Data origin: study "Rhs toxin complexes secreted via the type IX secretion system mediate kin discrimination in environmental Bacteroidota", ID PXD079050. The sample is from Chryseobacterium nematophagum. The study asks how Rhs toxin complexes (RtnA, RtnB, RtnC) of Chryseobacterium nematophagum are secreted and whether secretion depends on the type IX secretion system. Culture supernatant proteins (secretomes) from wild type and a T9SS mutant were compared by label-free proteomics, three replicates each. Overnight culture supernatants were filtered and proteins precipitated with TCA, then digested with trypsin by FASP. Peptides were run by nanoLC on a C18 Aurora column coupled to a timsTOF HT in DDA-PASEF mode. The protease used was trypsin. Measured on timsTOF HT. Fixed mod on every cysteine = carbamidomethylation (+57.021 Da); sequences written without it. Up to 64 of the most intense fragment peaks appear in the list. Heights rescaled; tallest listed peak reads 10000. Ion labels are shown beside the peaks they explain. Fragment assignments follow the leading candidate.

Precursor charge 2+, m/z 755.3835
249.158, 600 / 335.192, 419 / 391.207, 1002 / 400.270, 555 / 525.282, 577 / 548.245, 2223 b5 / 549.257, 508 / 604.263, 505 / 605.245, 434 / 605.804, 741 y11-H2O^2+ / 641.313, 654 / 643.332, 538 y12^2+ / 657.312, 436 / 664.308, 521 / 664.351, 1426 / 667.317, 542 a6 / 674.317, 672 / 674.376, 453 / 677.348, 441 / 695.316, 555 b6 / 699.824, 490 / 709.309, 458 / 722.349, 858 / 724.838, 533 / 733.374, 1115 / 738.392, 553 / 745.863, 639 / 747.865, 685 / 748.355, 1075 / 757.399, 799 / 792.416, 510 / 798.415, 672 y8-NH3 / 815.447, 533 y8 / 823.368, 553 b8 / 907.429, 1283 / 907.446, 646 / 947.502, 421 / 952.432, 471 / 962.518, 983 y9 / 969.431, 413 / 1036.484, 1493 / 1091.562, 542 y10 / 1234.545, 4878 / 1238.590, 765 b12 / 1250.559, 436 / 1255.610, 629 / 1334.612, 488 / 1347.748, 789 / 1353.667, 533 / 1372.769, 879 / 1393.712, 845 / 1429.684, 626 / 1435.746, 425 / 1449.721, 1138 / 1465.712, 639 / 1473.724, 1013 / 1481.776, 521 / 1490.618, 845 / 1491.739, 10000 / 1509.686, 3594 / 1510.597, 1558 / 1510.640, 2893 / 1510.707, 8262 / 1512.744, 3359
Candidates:
1) [Gln->pyro-Glu]-QIGHEFGATTGRPR: high
Chemical formula: C65H100N22O20
Calculated mass: 1508.7484 Da
Intensity explained: 12%
Source protein: Adenylosuccinate synthetase (purA, A0A3M7L9B8)
Location: 291-304
Protein's organism: Chryseobacterium nematophagum
Neutral mass: 1508.752 Da
Residues whose order the peaks leave open: Q1-I2, G3-H4, G7-A8, T9-R12, P13-R14